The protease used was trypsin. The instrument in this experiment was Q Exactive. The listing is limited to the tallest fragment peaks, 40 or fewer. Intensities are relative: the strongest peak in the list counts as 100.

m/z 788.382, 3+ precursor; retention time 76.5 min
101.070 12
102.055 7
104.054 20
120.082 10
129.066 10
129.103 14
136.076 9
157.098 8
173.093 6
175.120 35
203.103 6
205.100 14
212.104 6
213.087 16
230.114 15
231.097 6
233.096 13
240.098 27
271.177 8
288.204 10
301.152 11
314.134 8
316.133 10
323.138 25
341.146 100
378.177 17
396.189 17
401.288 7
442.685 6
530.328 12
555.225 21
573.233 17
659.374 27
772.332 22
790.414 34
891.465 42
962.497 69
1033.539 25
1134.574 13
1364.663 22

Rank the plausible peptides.
[-17.0265]-QQTMTQAAGVTETAATMEEIIR (99%)

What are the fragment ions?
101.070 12 immonium Q
102.055 7 immonium E
104.054 20 immonium M
120.082 10 ?
129.066 10 internal-AG
129.103 14 internal-GV-CO
136.076 9 ?
157.098 8 internal-GV
173.093 6 internal-TA
175.120 35 y1+
203.103 6 internal-TE-CO
205.100 14 internal-TM-CO
212.104 6 a2+
213.087 16 internal-TE-H2O
230.114 15 internal-QT
231.097 6 internal-TE
233.096 13 internal-TM
240.098 27 b2+
271.177 8 y2-NH3+
288.204 10 y2+
301.152 11 internal-TQA
314.134 8 ?
316.133 10 ?
323.138 25 b3-H2O+
341.146 100 b3+
378.177 17 ?
396.189 17 ?
401.288 7 y3+
442.685 6 ?
530.328 12 y4+
555.225 21 b5-H2O+
573.233 17 b5+
659.374 27 y5+
772.332 22 b7+
790.414 34 y6+
891.465 42 y7+
962.497 69 y8+
1033.539 25 y9+
1134.574 13 y10+
1364.663 22 y12+

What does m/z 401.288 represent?
The peak at m/z 401.288 is assigned to y3+, which represents the last 3 residues (IIR), charge 1+.

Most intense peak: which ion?
m/z: 341.146 | Ion: b3+ | Description: the first 3 residues (QQT), charge 1+